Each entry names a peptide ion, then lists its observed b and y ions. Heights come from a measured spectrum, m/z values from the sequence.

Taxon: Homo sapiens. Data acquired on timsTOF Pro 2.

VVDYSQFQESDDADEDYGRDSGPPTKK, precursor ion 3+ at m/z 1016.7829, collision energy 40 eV
mz 275.208 abund 39.4 (y2)
mz 314.171 abund 100.0 (b3)
mz 477.234 abund 43.6 (b4)
mz 521.786 abund 46.8 (y10 2+)
mz 564.266 abund 30.9 (b5)
mz 603.317 abund 31.9 (y11 2+)
mz 627.382 abund 41.5 (y6)
mz 660.831 abund 29.8 (y12 2+)
mz 692.325 abund 27.7 (b6)
mz 714.414 abund 37.2 (y7)
mz 818.384 abund 59.6 (y15 2+)
mz 839.393 abund 72.4 (b7)
mz 875.898 abund 10.6 (y16 2+)
mz 933.411 abund 51.1 (y17 2+)
mz 976.927 abund 44.7 (y18 2+)
mz 1041.448 abund 44.7 (y19 2+)
mz 1105.478 abund 22.3 (y20 2+)
mz 1110.454 abund 45.8 (b19 2+)
mz 1167.967 abund 13.8 (b20 2+)
mz 1179.012 abund 61.7 (y21 2+)
mz 1183.527 abund 13.8 (b10)
mz 1243.041 abund 64.9 (y22 2+)
mz 1286.557 abund 26.6 (y23 2+)
mz 1288.520 abund 55.3 (b23 2+)
mz 1368.089 abund 55.3 (y24 2+)
mz 1425.602 abund 39.4 (y25 2+)
mz 1451.618 abund 26.6 (b26 2+)
mz 1484.618 abund 11.7 (b13)

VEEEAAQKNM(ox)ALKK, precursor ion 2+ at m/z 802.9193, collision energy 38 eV
mz 275.208 abund 47.4 (y2)
mz 358.161 abund 45.6 (b3)
mz 388.292 abund 18.4 (y3)
mz 459.329 abund 28.1 (y4)
mz 487.203 abund 100.0 (b4)
mz 720.407 abund 22.8 (y6)
mz 999.474 abund 19.3 (b9)
mz 1047.598 abund 25.4 (y9)
mz 1118.635 abund 37.7 (y10)

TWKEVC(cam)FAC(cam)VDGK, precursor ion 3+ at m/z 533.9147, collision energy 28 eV
mz 288.134 abund 100.0 (b2)
mz 319.161 abund 63.4 (y3)
mz 418.230 abund 26.8 (y4)
mz 545.272 abund 70.8 (b4)
mz 578.260 abund 68.3 (y5)
mz 644.340 abund 24.4 (b5)
mz 649.297 abund 58.5 (y6)
mz 656.805 abund 65.9 (y11 2+)
mz 796.366 abund 51.2 (y7)
mz 951.439 abund 61.0 (b7)
mz 956.396 abund 24.4 (y8)
mz 1184.507 abund 24.4 (y10)

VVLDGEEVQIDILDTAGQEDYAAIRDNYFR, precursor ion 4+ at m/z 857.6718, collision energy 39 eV
mz 484.277 abund 14.7 (b5)
mz 485.251 abund 61.0 (y3)
mz 563.294 abund 55.8 (y9 2+)
mz 599.294 abund 27.4 (y4)
mz 613.319 abund 22.1 (b6)
mz 644.825 abund 49.5 (y10 2+)
mz 702.339 abund 65.3 (y11 2+)
mz 742.362 abund 46.3 (b7)
mz 766.860 abund 12.6 (y12 2+)
mz 841.430 abund 25.3 (b8)
mz 859.400 abund 24.2 (y14 2+)
mz 894.919 abund 49.5 (y15 2+)
mz 945.442 abund 40.0 (y16 2+)
mz 969.489 abund 26.3 (b9)
mz 1002.956 abund 100.0 (y17 2+)
mz 1059.498 abund 45.3 (y18 2+)
mz 1082.573 abund 33.7 (b10)
mz 1116.040 abund 47.4 (y19 2+)
mz 1125.580 abund 81.1 (y9)
mz 1173.553 abund 44.2 (y20 2+)

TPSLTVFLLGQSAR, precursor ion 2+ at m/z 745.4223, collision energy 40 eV
mz 518.268 abund 67.8 (y5)
mz 631.352 abund 67.8 (y6)
mz 891.505 abund 49.1 (y8)
mz 990.573 abund 64.4 (y9)
mz 1091.621 abund 100.0 (y10)
mz 1291.737 abund 18.6 (y12)

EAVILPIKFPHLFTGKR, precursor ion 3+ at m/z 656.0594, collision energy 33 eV
mz 300.155 abund 31.5 (b3)
mz 361.221 abund 53.1 (y6 2+)
mz 413.239 abund 9.1 (b4)
mz 478.277 abund 100.0 (y8 2+)
mz 526.324 abund 44.1 (b5)
mz 551.811 abund 30.8 (y9 2+)
mz 608.352 abund 35.7 (y5)
mz 615.859 abund 45.5 (y10 2+)
mz 623.376 abund 10.5 (b6)
mz 720.927 abund 40.6 (y12 2+)
mz 721.436 abund 30.8 (y6)
mz 777.469 abund 42.0 (y13 2+)
mz 834.011 abund 35.7 (y14 2+)
mz 883.546 abund 28.7 (y15 2+)
mz 955.547 abund 34.3 (y8)
mz 1102.616 abund 36.4 (y9)
mz 1230.711 abund 18.9 (y10)
mz 1343.795 abund 7.0 (y11)
mz 1440.847 abund 9.1 (y12)
mz 1553.932 abund 14.7 (y13)

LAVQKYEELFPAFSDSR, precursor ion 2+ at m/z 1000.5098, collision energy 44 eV
mz 540.350 abund 58.3 (b5)
mz 703.414 abund 75.0 (b6)
mz 779.368 abund 30.6 (y7)
mz 926.437 abund 27.8 (y8)
mz 1039.521 abund 72.2 (y9)
mz 1168.563 abund 27.8 (y10)
mz 1460.669 abund 27.8 (y12)
mz 1588.764 abund 100.0 (y13)

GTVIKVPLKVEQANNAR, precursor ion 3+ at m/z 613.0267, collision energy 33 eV
mz 258.145 abund 12.8 (b3)
mz 371.229 abund 29.1 (b4)
mz 474.242 abund 79.1 (y4)
mz 515.275 abund 100.0 (y9 2+)
mz 518.350 abund 95.4 (b10 2+)
mz 545.279 abund 26.7 (y5)
mz 571.817 abund 12.8 (y10 2+)
mz 598.392 abund 25.6 (b6)
mz 620.344 abund 81.4 (y11 2+)
mz 669.878 abund 34.9 (y12 2+)
mz 673.338 abund 30.2 (y6)
mz 733.926 abund 31.4 (y13 2+)
mz 802.380 abund 53.5 (y7)
mz 808.529 abund 25.6 (b8)
mz 901.449 abund 26.7 (y8)
mz 1029.544 abund 23.3 (y9)
mz 1142.628 abund 75.6 (y10)
mz 1239.680 abund 11.6 (y11)

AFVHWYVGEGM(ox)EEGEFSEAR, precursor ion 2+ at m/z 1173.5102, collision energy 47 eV
mz 455.240 abund 100.0 (b4)
mz 641.319 abund 53.1 (b5)
mz 960.473 abund 35.9 (b8)
mz 1053.448 abund 40.6 (y9)
mz 1386.548 abund 34.4 (y12)
mz 1422.615 abund 82.8 (b12)